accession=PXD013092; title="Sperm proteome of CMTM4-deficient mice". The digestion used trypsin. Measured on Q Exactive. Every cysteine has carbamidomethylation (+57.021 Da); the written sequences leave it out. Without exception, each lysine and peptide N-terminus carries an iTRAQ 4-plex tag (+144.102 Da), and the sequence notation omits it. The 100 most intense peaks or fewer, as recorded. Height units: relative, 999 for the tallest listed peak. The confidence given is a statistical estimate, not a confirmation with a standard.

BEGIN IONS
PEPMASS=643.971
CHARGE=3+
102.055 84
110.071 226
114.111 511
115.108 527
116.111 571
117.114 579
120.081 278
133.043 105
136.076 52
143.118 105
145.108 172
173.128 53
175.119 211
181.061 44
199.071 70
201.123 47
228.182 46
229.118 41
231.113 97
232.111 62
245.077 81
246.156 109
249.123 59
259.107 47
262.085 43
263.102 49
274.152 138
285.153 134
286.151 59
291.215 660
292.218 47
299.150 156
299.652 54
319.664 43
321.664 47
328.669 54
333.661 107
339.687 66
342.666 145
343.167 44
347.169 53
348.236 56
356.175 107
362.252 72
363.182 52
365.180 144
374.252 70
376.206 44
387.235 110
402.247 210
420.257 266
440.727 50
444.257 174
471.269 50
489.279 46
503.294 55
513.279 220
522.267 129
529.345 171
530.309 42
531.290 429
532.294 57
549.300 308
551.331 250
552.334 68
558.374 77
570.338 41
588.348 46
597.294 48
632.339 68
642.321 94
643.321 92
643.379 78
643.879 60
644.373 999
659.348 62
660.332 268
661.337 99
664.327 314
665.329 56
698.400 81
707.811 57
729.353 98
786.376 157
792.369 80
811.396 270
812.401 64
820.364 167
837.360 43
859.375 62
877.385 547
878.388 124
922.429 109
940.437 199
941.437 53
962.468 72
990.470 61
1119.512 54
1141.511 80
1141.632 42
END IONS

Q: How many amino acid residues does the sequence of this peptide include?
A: The peptide is 14 residues long.

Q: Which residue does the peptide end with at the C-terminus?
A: Lysine, i.e. K.

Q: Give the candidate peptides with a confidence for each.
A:
#1 ELGSECGIEFDEEK | 99%

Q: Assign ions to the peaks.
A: 291.215 [y1]; 420.257 [y2]; 549.300 [y3]; 664.327 [y4]; 811.396 [y5]; 940.437 [y6]; 274.152 [b1]; 387.235 [b2]; 444.257 [b3]; 531.290 [b4]; 660.332 [b5]; 820.364 [b6]; 877.385 [b7]; 990.470 [b8]; 1119.512 [b9]; 402.247 [y2-H2O]; 922.429 [y6-H2O]; 513.279 [b4-H2O]; 642.321 [b5-H2O]; 859.375 [b7-H2O]; 246.156 [a1]; 503.294 [a4]; 632.339 [a5]; 792.369 [a6]; 962.468 [a8]; 245.077 [internal-DE]; 263.102 [internal-FD]; 102.055 [Imm-E]; 120.081 [Imm-F]; 133.043 [Imm-C(cam)]; 145.108 [tag ion]; 114.111 [reporter ion]; 115.108 [reporter ion]; 116.111 [reporter ion]; 117.114 [reporter ion]; 292.218 [y1 isotope]; 532.294 [b4 isotope]; 661.337 [b5 isotope]; 665.329 [y4 isotope]; 812.401 [y5 isotope]; 878.388 [b7 isotope]; 941.437 [y6 isotope]

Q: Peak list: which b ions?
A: b1, b2, b3, b4, b5, b6, b7, b8 and b9.

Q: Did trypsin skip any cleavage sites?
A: None present.

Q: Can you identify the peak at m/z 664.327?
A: m/z 664.327 is due to y4, that is, the last 4 residues (DEEK), charge 1+.